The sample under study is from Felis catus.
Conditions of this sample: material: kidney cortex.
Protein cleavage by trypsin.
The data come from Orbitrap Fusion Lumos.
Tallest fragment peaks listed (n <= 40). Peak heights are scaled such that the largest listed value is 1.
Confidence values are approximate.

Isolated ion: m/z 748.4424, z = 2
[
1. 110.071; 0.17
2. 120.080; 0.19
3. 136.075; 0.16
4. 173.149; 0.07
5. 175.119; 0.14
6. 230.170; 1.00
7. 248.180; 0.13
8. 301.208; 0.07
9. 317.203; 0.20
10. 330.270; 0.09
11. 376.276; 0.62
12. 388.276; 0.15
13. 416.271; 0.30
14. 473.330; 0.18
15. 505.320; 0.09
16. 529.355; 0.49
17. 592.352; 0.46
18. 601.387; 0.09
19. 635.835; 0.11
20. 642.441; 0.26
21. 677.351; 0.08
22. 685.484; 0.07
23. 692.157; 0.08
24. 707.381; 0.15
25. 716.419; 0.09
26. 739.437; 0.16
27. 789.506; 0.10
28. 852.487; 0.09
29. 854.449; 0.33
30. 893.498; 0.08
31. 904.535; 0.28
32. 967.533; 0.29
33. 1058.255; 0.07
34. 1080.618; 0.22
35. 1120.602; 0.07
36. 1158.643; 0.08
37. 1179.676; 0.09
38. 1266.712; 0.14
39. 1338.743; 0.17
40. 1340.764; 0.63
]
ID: [+229.1629]-SVLLFDSEK[+229.1629]
Match confidence: 99%
Chemical formula: C63[13C]8H116N12[15N]2O20
Calculated monoisotopic mass: 1494.8699 Da
Share of listed intensity explained: 66%
Backbone bonds with an ion: 8 of 8
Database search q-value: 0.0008
From protein: Aminopeptidase (ERAP1, A0ABI7WVQ6)
Position in protein: 366-374
Taxon: Felis catus
Neutral mass: 1494.870 Da
Peptide ends: one end was not made by the enzyme
Stretches of unproven order: none
Fragment matches: 376.28 [y1]; 505.32 [y2]; 592.35 [y3]; 707.38 [y4]; 854.45 [y5]; 967.53 [y6]; 1080.62 [y7]; 1179.68 [y8]; 317.20 [b1]; 416.27 [b2]; 529.36 [b3]; 642.44 [b4]; 789.51 [b5]; 904.54 [b6]; 1120.60 [b8]; 388.28 [a2]; 739.44 [precursor-H2O++]; 120.08 [F immonium]; 230.17 [tag ion]